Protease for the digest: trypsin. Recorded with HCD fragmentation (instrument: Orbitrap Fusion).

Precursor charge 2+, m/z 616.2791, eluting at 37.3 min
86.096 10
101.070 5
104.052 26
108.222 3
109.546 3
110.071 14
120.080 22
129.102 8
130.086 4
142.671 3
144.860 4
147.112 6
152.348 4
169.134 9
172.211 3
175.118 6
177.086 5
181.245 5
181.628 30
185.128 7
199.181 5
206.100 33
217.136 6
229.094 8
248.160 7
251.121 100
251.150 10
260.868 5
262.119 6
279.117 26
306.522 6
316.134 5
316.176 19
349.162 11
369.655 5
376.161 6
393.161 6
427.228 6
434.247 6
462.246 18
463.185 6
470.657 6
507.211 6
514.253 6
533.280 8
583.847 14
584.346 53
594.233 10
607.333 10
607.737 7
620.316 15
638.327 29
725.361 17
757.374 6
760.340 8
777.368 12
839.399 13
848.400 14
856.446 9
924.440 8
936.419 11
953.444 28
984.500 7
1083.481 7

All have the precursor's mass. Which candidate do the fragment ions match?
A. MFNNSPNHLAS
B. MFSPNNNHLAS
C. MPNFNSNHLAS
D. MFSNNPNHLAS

Choice A (MFNNSPNHLAS).

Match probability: 0.99
Peak annotations:
  86.096 Imm-L/I
  104.052 Imm-M
  110.071 Imm-H
  120.080 Imm-F
  177.086 y2
  185.128 int LA
  229.094 int NN
  251.121 a2
  251.150 int HL
  262.119 int FN
  279.117 b2
  349.162 int PNH
  376.161 int FNN
  393.161 b3
  427.228 y4
  462.246 int PNHL
  463.185 b8-NH3 2+
  507.211 b4
  533.280 int PNHLA
  594.233 b5
  620.316 y6-H2O
  638.327 y6
  725.361 y7
  839.399 y8
  936.419 y9-NH3
  953.444 y9
  1083.481 y10-NH3